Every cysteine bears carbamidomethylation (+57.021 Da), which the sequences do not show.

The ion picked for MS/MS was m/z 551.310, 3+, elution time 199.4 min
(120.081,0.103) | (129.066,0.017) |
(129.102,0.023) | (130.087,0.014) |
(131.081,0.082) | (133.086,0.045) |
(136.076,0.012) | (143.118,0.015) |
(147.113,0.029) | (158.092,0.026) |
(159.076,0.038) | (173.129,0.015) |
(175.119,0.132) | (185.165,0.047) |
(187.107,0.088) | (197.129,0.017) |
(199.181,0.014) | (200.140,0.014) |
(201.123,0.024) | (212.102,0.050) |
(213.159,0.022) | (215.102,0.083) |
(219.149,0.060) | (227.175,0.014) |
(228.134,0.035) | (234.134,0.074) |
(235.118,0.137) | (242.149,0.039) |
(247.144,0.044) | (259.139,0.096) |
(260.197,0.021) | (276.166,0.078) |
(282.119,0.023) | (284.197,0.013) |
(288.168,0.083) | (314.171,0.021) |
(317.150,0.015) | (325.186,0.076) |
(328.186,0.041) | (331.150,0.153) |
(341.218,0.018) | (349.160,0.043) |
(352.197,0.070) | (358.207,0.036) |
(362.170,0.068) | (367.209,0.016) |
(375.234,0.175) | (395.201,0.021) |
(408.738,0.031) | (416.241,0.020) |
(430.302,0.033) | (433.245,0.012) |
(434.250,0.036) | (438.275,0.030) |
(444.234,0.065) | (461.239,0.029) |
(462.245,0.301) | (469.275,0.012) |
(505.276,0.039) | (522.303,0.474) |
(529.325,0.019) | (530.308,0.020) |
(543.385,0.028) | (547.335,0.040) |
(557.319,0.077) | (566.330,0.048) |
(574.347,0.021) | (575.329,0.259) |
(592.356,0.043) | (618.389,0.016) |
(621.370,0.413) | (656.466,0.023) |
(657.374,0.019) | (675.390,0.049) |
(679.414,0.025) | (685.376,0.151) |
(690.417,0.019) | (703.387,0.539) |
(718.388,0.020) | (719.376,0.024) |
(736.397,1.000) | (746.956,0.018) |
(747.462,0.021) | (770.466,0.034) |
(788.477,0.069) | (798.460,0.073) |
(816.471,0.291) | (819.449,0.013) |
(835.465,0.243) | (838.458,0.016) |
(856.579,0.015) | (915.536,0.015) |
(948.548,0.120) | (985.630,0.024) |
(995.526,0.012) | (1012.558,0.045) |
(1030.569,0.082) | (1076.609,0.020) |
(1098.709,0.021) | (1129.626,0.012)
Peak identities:
y1	175.119
y2	276.166
y3	375.234
y4	522.303
y5	621.370
y6	736.397
y7	835.465
y8	948.548
y9	1076.609
b2	235.118
b3	349.160
b4	462.245
b5	575.329
b5(2+)	288.168
b6	703.387
b6(2+)	352.197
b7	816.471
b7(2+)	408.738
b8	915.536
b9	1030.569
b10	1129.626
y1-17	158.092
y2-17	259.139
y3-17	358.207
y4-17	505.276
y6-18	718.388
y6-17	719.376
b3-18	331.150
b4-18	444.234
b5-18	557.319
b6-18	685.376
b7-18	798.460
b9-18	1012.558
a4	434.250
a5	547.335
a6	675.390
a7	788.477
internal-VT-28	173.129
internal-LV-28	185.165
internal-VD-28	187.107
internal-IL-28	199.181
internal-NI-28	200.140
internal-VT	201.123
internal-PN	212.102
internal-LV	213.159
internal-VD	215.102
internal-VF-28	219.149
internal-IL	227.175
internal-NI	228.134
internal-LQ	242.149
internal-VF	247.144
internal-VDV	314.171
internal-PNI	325.186
internal-LVD	328.186
internal-NIL	341.218
internal-DVF	362.170
internal-VDVF	461.239
internal-NILQ	469.275
internal-PNILQ	566.330
internal-PNILQL	679.414
imm F	120.081
Candidate sequences:
#1 HPNILQLVDVFVTR as its M+1 isotope - highly likely, 90%
Formula: C76H123N21O20
Monoisotopic mass: 1649.9253 Da
Bonds covered: 12 of 13
Protein match: CaM kinase-like vesicle-associated protein (CAMKV, Q8NCB2)
Location: 79-92
Species: Homo sapiens
Stretches of unproven order: H1-P2

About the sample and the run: The analysed material came from Homo sapiens. Sample conditions: run type: fraction series; strain: HEK293; material: cells; dose: 250 µg peptide; fraction: 05. Enzyme: trypsin. Fragmentation | HCD.